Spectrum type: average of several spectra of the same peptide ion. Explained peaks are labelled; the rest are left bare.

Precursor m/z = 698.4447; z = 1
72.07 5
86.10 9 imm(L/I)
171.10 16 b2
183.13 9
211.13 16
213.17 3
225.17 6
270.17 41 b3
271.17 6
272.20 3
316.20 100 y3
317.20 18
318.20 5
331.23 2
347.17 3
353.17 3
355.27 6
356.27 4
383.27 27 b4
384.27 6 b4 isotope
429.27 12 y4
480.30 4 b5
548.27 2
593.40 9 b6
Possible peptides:
- AVVLPIS | 99%
Mods: none | Matched intensity: 71% | Bonds covered: 5 of 6 | From protein: Cystathionine gamma-lyase (Cth, P18757)

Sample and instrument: The sample is from Rattus norvegicus. Ion dissociation was performed by CID. MS2 resolution: low (0.5 m/z tolerance).